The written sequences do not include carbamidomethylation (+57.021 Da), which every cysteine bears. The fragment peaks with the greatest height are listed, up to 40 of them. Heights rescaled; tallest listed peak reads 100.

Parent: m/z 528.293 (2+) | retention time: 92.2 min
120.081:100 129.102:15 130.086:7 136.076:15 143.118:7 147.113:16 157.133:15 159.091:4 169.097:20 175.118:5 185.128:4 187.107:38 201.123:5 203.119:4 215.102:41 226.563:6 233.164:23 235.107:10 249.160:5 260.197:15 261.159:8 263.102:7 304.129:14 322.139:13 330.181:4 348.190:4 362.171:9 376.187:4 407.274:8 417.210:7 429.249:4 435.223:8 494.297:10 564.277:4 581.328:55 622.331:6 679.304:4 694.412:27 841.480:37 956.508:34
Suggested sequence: VDFISSFLK
Confidence in the match: high
Mods: none
Formula: C51H78N10O14
Backbone bonds with an ion: 7 of 8
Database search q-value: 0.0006
From protein: Periplasmic protein (DUF2233) (Ferpe_0083, H9U9Q2)
Labelled peaks: 120.081 = immonium F, 129.102 = y1-H2O, 130.086 = y1-NH3, 147.113 = y1, 187.107 = a2, 201.123 = internal IS, 215.102 = b2, 233.164 = internal FI-CO, 235.107 = internal SF, 260.197 = y2, 261.159 = internal FI, 263.102 = internal DF, 304.129 = internal SSF-H2O, 322.139 = internal SSF, 330.181 = internal FIS-H2O, 348.190 = internal FIS, 362.171 = b3, 376.187 = internal DFI, 435.223 = internal FISS, 494.297 = y4, 581.328 = y5, 694.412 = y6, 841.480 = y7, 956.508 = y8

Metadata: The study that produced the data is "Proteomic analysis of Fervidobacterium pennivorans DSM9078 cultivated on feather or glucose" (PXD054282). Taxonomy: Fervidobacterium pennivorans DSM 9078. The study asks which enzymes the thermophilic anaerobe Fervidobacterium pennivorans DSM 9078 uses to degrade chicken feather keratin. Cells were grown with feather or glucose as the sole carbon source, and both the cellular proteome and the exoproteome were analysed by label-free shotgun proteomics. Experimental condition: strain: DSM 9078; genome: CP003260. Cleavage enzyme: trypsin. Acquisition was done on Orbitrap Exploris 480.